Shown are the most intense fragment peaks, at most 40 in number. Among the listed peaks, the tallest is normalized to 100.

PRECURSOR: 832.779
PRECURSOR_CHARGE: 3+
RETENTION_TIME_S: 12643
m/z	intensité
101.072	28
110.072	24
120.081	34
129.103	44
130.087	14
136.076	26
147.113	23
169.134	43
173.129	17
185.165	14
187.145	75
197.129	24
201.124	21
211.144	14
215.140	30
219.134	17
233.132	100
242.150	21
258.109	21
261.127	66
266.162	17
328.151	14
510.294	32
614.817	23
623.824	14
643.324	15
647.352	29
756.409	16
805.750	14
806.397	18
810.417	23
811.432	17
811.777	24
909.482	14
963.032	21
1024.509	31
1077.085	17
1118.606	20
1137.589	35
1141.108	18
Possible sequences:
#1 M[Oxidation]LTELEKALNSIIDVYHKYSL (90%)
Modified residues: oxidation on M1 | Molecular formula: C113H182N26O35S | Monoisotopic mass: 2495.2982 Da | Intensity explained: 58% | Bond coverage: 9 of 20 | Precursor neutral mass: 2495.315 Da | Order not shown by the fragments: M1-L2, T3-S11, K18-Y19, S20-L21
Peak annotations: 233.132 a2, 187.145 internal LT-CO, 261.127 b2, 1137.589 y9, 510.294 y4, 1024.509 y8, 215.140 internal LT, 647.352 y5, 136.076 immonium Y, 197.129 b2-CH4SO, 110.072 immonium H, 614.817 b11-H2O^2+, 810.417 y6, 201.124 y2-H2O, 1118.606 y19^2+, 266.162 internal HK, 219.134 y2, 623.824 b11^2+, 909.482 y7

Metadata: Sampled organism(s): Homo sapiens. Peptides were fragmented with HCD.